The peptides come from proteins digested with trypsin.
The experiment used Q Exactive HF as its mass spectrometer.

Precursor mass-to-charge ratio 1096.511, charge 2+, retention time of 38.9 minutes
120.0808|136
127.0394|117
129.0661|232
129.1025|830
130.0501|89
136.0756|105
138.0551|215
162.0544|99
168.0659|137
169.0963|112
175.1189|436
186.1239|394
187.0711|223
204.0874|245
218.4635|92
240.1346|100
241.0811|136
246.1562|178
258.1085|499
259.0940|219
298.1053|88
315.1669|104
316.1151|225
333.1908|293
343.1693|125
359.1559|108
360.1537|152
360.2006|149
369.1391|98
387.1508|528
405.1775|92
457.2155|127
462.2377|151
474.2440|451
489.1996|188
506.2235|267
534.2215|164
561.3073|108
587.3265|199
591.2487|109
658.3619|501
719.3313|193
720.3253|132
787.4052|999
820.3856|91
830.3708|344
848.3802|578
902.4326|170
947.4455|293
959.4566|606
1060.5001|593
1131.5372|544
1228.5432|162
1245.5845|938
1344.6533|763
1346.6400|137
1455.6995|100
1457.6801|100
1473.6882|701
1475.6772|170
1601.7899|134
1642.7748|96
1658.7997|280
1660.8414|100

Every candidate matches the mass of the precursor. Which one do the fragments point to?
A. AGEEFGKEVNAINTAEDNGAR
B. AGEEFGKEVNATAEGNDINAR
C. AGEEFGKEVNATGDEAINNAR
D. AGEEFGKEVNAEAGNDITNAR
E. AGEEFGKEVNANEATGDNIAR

C
b and y ions matched: 17 for A, 19 for B, 24 for C, 18 for D and 17 for E.

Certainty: 99%
Peak identities:
y7: 787.4052
y12: 1245.5845
y13: 1344.6533
y14: 1473.6882
y9: 959.4566
y10: 1060.5001
b8: 848.3802
y11: 1131.5372
b4: 387.1508
y6: 658.3619
b3: 258.1085
y4: 474.2440
y1: 175.1189
internal-GK: 186.1239
b8-H2O: 830.3708
b9: 947.4455
internal-FGK: 333.1908
y16: 1658.7997
a5: 506.2235
b2: 129.0661
internal-GEE: 316.1151
internal-GE: 187.0711
internal-EE: 259.0940
y5: 587.3265
b7: 719.3313
y2: 246.1562
y8: 902.4326
b5: 534.2215
y12-NH3: 1228.5432
internal-EFGK: 462.2377
y3: 360.2006
internal-EE-H2O: 241.0811
F immonium: 120.0808
y15: 1601.7899
y4-NH3: 457.2155
y3-NH3: 343.1693
b6: 591.2487
a4: 359.1559
internal-GKE: 315.1669
y14-H2O: 1455.6995
b4-H2O: 369.1391
a8: 820.3856
internal-GEE-H2O: 298.1053